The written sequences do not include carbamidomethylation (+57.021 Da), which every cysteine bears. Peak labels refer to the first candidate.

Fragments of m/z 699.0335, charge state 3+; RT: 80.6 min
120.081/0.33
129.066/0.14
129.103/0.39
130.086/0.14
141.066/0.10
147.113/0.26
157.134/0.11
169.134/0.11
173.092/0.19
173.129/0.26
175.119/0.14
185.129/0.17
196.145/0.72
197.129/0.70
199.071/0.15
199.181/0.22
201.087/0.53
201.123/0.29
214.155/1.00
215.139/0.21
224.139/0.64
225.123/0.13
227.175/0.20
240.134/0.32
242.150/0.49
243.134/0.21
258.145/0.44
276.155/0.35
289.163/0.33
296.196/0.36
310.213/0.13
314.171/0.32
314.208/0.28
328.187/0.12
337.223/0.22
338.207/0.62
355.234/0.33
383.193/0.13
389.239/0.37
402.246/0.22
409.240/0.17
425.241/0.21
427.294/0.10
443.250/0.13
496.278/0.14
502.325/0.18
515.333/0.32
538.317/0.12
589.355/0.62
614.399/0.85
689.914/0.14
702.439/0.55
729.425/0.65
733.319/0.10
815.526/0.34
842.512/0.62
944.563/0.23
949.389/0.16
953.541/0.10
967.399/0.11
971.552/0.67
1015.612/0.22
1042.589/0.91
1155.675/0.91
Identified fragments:
120.08: imm F
129.10: y1-H2O
130.09: y1-NH3
147.11: y1
240.13: b2-H2O
258.15: b2
276.16: y2
296.20: internal-ILS-H2O
314.17: internal-LAE
314.21: internal-ILS
389.24: y3
427.29: internal-ILSL
443.25: internal-EILS
502.33: y4
589.36: y5
702.44: y6
733.32: b7-H2O
815.53: y7
944.56: y8
949.39: b9-H2O
967.40: b9
1015.61: y9
Candidate peptides:
1) EKDFSGSESLAEILSLIEK - 0.99
Calculated mass: 2094.0732 Da
Precursor error: +2.6 ppm
Intensity explained: 30%
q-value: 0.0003
Source protein: Orotidine-5'-phosphate decarboxylase (pyrF, Q73KV7)
Position in protein: 76-94
Taxon: Treponema denticola
Observed mass: 2094.079 Da
Order not fixed by the main ion series: E1-K2, D3-S9

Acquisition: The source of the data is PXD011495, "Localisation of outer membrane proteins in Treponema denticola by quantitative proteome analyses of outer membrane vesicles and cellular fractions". Sample organism: Treponema denticola ATCC 35405. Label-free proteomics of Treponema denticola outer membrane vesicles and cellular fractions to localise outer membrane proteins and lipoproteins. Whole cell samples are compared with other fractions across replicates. Conditions of this sample: strain: ATCC 35405. The digest was prepared with trypsin. For these measurements the instrument was Q Exactive and fragmentation was done by HCD.